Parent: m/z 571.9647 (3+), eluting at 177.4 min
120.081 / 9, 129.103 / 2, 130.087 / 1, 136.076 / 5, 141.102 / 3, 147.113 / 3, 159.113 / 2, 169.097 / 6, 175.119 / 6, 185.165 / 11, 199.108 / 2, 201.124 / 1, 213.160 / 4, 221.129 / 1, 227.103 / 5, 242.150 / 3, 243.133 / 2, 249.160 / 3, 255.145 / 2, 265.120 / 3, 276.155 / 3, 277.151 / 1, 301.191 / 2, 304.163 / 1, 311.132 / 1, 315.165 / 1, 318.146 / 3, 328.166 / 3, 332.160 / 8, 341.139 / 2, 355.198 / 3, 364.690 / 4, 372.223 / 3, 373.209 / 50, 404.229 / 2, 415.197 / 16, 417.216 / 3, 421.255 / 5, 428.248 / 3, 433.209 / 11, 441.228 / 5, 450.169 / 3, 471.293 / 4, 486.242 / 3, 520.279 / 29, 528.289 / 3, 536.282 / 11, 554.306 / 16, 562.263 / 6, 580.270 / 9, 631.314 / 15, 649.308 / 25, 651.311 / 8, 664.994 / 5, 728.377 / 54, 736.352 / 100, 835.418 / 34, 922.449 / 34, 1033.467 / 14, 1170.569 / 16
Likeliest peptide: VLPAYTFSVSEFPEK (confident, 99%)
Molecular formula: C82H120N16O24
Calculated mass: 1712.8661 Da
Cleavages seen: 9 of 14
Order not shown by the fragments: V1-L2, P3-Y5, T6-F7, S10-E11
Interpreted peaks: 120.081 [imm(F)], 129.103 [y1-H2O], 130.087 [y1-NH3], 136.076 [imm(Y)], 141.102 [int(PA-CO)], 147.113 [y1], 169.097 [int(PA)], 185.165 [a2], 199.108 [int(PE-CO)], 213.160 [b2], 227.103 [int(PE)], 265.120 [int(YT)], 276.155 [y2], 332.160 [int(PAY)], 355.198 [y3-H2O], 373.209 [y3], 433.209 [int(PAYT)], 520.279 [y4], 631.314 [y5-H2O], 736.352 [y6], 835.418 [y7], 922.449 [y8], 1170.569 [y10]

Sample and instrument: Species listed for the study: Homo sapiens and Toxoplasma gondii RH. Experimental condition: strain: RH AP2XII-1 mAID / AP2XI-2 mAID; material: infected human foreskin fibroblast cells; genotype: AP2XII-1 and AP2XI-2 conditional double knockdown (auxin-inducible degron); treatment: indole-3-acetic acid (AP2 depletion); time: 48 h; medium: DMEM with 10% fetal bovine serum. Proteins were cut into peptides with trypsin. What were the spectra measured on? Q Exactive HF.